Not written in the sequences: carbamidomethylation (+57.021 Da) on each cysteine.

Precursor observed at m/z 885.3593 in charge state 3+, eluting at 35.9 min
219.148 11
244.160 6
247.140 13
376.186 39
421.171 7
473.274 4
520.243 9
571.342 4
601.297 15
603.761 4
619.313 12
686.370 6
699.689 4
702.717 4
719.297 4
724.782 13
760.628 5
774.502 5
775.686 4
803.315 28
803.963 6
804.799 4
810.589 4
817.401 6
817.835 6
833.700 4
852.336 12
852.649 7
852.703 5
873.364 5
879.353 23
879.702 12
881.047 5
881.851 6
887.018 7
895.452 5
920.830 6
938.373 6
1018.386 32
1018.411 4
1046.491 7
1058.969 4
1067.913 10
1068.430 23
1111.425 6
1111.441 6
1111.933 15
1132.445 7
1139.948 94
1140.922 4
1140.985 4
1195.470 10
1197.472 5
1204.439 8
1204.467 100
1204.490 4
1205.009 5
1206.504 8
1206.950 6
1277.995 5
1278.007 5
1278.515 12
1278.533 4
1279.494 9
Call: VFEGSVCDEHGCACNDMDVVEPK
Reliability: firm, 99%
Modifications: only the fixed ones
Calculated monoisotopic mass: 2653.0553 Da
Share of listed intensity explained: 68%
Cleavages seen: 13 of 22
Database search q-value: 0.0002
Species: Candidatus Lokiarchaeum
Measured neutral mass: 2653.056 Da
Residues the ladder does not order: D8-G11, C12-A13, N15-D16, V19-K23
Explained peaks: {"a2": 219.15, "b2": 247.14, "b3": 376.19, "int. FEGS": 421.17, "b5": 520.24, "y5": 571.34, "b6-18": 601.30, "y10^2": 603.76, "b6": 619.31, "y6": 686.37, "y12^2": 719.30, "b13^2": 724.78, "y21^3": 803.32, "b14^2": 804.80, "y7": 817.40, "y22^3": 852.34, "prec-18^3": 879.35, "y16^2": 938.37, "y17^2": 1018.39, "y9": 1046.49, "y18^2": 1067.91, "y19^2": 1111.44, "b20-18^2": 1132.45, "y20^2": 1139.95, "y21-18^2": 1195.47, "y21^2": 1204.47, "y10": 1206.50, "y22^2": 1278.00}

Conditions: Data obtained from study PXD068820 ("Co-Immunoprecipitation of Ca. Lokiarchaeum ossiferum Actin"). The sample was taken from Candidatus Lokiarchaeum ossiferum. Sample conditions: material: formaldehyde-crosslinked cell lysate; treatment: IgG beads (control); extract: immunoprecipitation, on-bead digest. The digesting enzyme was trypsin. The measurements were made on timsTOF HT.